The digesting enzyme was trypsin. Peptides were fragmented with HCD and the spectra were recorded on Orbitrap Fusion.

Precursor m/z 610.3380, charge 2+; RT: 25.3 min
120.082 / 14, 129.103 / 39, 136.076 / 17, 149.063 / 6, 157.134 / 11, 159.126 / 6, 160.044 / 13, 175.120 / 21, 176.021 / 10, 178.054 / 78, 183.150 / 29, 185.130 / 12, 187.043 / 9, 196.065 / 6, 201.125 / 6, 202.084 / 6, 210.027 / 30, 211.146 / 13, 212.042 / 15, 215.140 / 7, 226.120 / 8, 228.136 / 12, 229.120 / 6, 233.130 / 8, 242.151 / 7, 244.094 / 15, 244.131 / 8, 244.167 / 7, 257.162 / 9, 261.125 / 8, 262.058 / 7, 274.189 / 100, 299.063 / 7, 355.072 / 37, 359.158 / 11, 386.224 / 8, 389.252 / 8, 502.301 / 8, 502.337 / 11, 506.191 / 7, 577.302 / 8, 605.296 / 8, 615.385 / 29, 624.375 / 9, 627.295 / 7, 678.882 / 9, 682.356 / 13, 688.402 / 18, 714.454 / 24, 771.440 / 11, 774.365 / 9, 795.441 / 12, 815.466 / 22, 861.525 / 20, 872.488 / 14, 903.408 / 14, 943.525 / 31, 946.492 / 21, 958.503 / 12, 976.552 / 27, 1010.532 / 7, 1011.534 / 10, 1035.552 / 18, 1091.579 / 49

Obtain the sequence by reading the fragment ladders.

The precursor m/z of 610.3380 at charge 2+ translates to a neutral mass of 1218.661 Da.

y series, read from the C-terminus, beginning at water plus a proton (19.018):
y1 175.120: +156.102 = R
y2 274.189: +99.069 = V
y4 502.301: +228.112 = a gap that may be D + L/I, or E + V, or M + P (this step gives no order)
y5 615.385: +113.084 = L/I
y6 714.454: +99.069 = V
y7 861.525: +147.071 = F
y8 976.552: +115.027 = D
y9 1091.579: +115.027 = D
Subtracting the last y ion from MH+: 128.09 = K

From the N-terminus, the b series, with one proton (1.007) as its origin:
b2 244.131: +243.124 = a gap that may be D + K, or R + S (this step gives no order)
b3 359.158: +115.027 = D
b5 605.296: +246.138 = a gap that may be F + V (this step gives no order)
b? 946.492: +341.196 = residues not identified by this step
What is left from the last b ion to MH+ less water: 255.17 = a gap that may be R + V (this step gives no order)

These singly charged ions give only part of the sequence: KDDFVL[228.112]VR. L = Leu or Ile.

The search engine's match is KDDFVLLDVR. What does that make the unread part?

LD accounts for the 228.112 gap (calc. 228.111).
Whole peptide: calculated 1218.661 Da, measured 1218.661.

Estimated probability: 0.99
Fragment matches:
175.120  y1
274.189  y2
502.301  y4
615.385  y5
714.454  y6
861.525  y7
976.552  y8
1091.579  y9
244.131  b2
359.158  b3
605.296  b5
946.492  b8
257.162  y2-NH3
226.120  b2-H2O
577.302  a5
120.082  immonium F